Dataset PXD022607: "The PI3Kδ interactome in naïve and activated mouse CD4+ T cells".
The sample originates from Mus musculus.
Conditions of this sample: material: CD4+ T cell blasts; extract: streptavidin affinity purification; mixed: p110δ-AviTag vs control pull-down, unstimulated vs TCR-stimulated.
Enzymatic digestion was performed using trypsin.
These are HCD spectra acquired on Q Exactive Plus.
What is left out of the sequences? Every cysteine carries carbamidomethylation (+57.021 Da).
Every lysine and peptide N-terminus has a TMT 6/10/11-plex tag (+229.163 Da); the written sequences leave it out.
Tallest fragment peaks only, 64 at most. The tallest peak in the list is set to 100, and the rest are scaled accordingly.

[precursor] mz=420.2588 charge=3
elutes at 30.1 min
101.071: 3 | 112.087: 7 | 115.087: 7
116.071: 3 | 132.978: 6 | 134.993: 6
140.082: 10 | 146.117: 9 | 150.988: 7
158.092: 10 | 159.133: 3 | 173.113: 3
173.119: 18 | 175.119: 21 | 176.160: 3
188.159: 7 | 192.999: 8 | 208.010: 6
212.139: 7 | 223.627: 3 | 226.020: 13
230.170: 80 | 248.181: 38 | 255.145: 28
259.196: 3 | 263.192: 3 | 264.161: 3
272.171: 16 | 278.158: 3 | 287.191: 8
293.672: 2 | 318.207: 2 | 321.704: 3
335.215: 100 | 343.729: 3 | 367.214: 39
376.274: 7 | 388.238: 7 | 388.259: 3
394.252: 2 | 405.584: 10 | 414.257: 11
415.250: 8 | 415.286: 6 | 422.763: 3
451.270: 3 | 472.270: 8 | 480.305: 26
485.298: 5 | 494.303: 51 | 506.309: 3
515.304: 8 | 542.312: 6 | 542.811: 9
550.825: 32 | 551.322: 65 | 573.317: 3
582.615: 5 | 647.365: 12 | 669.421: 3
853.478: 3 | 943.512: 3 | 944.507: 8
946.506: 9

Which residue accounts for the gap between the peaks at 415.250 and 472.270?
The gap amounts to 57.020; the matching residue is glycine (G) at residue mass 57.021.

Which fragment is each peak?
101.071 = immonium Q | 112.087 = immonium R-NH3 | 158.092 = y1-NH3+ | 175.119 = y1+ | 230.170 = intact tag | 255.145 = y2-NH3+ | 259.196 = a1+ | 272.171 = y2+ | 287.191 = b1+ | 335.215 = y4-NH3++ | 343.729 = y4++ | 394.252 = y5++ | 414.257 = parent-H2O+++ | 415.250 = b2+ | 422.763 = y6++ | 472.270 = b3+ | 485.298 = b6-H2O++ | 494.303 = b6++ | 573.317 = b4+ | 669.421 = y4-NH3+

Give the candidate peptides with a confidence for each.
GQGTGKPR (prob. 0.99)

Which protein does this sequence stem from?
NADPH:adrenodoxin oxidoreductase, mitochondrial (Fdxr, Q61578), residues 472 to 479.

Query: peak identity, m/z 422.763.
That's y6++ at m/z 422.763, in other words the last 6 residues (GTGKPR), charge 2+.